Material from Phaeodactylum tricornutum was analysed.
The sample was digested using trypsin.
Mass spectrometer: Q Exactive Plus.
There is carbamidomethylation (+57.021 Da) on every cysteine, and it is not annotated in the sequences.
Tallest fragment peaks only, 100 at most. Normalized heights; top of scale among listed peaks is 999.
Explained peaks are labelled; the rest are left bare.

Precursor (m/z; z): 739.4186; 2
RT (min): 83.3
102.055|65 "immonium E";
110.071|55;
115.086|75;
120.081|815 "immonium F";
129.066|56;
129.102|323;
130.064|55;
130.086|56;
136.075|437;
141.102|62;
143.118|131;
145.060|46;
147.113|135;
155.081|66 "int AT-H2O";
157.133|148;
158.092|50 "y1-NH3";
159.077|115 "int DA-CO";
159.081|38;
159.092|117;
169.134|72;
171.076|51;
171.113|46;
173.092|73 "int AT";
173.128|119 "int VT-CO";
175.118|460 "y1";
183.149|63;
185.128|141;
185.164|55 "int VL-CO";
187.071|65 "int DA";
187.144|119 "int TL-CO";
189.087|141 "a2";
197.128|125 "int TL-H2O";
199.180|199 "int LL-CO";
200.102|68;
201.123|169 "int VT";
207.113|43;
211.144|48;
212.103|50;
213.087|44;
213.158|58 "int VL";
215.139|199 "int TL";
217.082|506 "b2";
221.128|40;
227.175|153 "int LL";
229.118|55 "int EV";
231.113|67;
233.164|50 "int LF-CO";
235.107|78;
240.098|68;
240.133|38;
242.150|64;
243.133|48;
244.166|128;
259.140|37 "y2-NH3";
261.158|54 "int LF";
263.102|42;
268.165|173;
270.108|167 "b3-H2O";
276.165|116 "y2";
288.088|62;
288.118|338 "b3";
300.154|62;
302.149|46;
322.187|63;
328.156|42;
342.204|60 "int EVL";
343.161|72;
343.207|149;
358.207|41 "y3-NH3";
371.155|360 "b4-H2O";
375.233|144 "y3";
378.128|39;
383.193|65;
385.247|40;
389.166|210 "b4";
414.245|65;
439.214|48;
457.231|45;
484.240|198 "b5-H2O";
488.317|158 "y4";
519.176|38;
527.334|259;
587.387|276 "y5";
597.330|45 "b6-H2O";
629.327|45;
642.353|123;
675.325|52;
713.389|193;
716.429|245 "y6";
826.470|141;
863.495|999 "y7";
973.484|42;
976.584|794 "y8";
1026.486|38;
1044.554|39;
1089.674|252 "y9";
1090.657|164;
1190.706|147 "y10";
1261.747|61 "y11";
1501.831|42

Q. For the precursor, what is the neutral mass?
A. 1476.823 Da, where the mass equals 2 times (m/z − 1.00728).

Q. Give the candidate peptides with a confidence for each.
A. TDATLLFEVLVTR (99%)

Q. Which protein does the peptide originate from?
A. peptidylprolyl isomerase (PTTT1_LOCUS20880, A0A8J9S4F8), residues 234 to 246.

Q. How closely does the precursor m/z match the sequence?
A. theoretical_mz=739.4167; error=+2.6 ppm.

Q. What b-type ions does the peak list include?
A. b2, b3 and b4.